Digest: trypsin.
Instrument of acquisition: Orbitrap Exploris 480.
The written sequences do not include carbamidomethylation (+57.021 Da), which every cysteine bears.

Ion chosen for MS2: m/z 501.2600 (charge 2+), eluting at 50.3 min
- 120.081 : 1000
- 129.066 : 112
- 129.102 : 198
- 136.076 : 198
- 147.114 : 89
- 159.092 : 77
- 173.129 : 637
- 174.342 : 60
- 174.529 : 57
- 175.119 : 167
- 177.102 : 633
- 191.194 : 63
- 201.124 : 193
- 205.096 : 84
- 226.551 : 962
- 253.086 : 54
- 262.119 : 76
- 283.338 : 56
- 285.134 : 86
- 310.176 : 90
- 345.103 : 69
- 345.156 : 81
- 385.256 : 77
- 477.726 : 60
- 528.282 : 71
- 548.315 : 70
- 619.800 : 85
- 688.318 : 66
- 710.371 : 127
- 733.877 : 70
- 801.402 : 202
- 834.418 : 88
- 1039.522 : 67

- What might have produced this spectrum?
  TVLCAFYK (very strong)

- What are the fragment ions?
  immonium F at 120.081; y1-H2O at 129.102; immonium Y at 136.076; y1 at 147.114; a2 at 173.129; b2 at 201.124; y2 at 310.176; y4 at 528.282; y5 at 688.318; y6 at 801.402

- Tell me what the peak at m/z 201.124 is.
  The peak at m/z 201.124 belongs to b2, i.e. the first 2 residues (TV), charge 1+.